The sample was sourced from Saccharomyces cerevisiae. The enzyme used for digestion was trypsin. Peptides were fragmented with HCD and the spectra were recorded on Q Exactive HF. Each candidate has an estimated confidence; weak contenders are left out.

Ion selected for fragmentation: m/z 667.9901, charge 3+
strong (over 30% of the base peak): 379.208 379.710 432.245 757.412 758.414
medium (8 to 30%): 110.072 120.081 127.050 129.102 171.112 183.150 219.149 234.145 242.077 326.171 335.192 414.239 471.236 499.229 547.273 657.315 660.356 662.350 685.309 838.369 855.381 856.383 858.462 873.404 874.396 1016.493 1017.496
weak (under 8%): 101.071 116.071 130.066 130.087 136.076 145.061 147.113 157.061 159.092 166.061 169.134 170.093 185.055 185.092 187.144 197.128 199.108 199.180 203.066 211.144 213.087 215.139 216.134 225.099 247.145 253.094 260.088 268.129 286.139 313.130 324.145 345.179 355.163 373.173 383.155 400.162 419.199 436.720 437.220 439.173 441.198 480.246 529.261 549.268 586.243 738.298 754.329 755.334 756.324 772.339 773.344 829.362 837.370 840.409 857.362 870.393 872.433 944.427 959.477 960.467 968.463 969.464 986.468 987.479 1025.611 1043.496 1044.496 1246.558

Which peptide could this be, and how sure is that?
VFDHWSTLGSDPLDPTSK [0.99]

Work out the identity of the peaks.
110.072 H immonium, 120.081 F immonium, 127.050 int(GS-H2O), 129.102 y1-H2O, 130.087 y1-NH3, 145.061 int(GS), 147.113 y1, 159.092 y3-H2O²⁺, 171.112 int(LG), 183.150 int(PL-CO), 185.055 int(SD-H2O), 185.092 int(DP-CO), 187.144 int(TL-CO), 197.128 int(TL-H2O), 199.108 int(PT), 203.066 int(SD), 211.144 int(PL), 213.087 int(DP), 215.139 int(TL), 216.134 y2-H2O, 219.149 a2, 225.099 int(DH-CO), 234.145 y2, 242.077 int(GSD-H2O), 247.145 b2, 253.094 int(DH), 260.088 int(GSD), 268.129 int(PTS-H2O), 286.139 int(PTS), 324.145 int(HW), 326.171 int(DPL), 335.192 y3, 373.173 int(LGSD), 379.208 y7²⁺, 400.162 int(FDH), 414.239 y4-H2O, 432.245 y4, 436.720 y8²⁺, 437.220 y8²⁺ isotope, 439.173 int(DHW), 441.198 int(DPLD), 471.236 y9-H2O²⁺, 499.229 b4, 529.261 y5-H2O, 547.273 y5, 586.243 int(FDHW), 657.315 a5, 660.356 y6, 685.309 b5, 754.329 b6-H2O, 757.412 y7, 772.339 b6, 855.381 b7-H2O, 872.433 y8, 959.477 y9, 968.463 b8-H2O, 986.468 b8, 1016.493 y10, 1017.496 y10 isotope, 1043.496 b9